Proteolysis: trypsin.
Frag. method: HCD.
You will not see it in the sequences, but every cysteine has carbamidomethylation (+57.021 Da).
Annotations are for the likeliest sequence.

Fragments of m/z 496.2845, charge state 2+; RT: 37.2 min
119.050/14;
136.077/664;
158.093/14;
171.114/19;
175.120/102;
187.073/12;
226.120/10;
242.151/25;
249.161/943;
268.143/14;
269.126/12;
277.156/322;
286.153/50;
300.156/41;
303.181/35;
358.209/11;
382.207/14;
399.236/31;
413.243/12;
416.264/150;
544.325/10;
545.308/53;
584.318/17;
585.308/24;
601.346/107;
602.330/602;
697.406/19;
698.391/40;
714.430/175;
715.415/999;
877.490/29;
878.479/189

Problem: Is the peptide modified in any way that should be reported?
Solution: Yes: deamidation on Q5.

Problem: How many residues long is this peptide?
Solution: The peptide is 8 residues long.

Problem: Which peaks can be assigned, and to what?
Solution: {"Y immonium": 136.077, "y(1)-NH3": 158.093, "internal LG": 171.114, "y(1)": 175.120, "internal GQ(deam)": 187.073, "internal LQ": 242.151, "a(2)": 249.161, "b(2)": 277.156, "y(2)-NH3": 286.153, "internal LGQ(deam)": 300.156, "y(2)": 303.181, "y(6)²⁺": 358.209, "y(3)-NH3": 399.236, "internal LGQ(deam)L": 413.243, "y(3)": 416.264, "y(4)": 545.308, "y(5)-NH3": 585.308, "y(5)": 602.330, "y(6)-NH3": 698.391, "y(6)": 715.415, "y(7)": 878.479}

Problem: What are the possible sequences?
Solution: IYLGQ(deam)LQR, 0.99

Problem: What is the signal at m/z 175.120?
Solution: The ion at m/z 175.120 is y(1), corresponding to the last residue (R), charge 1+.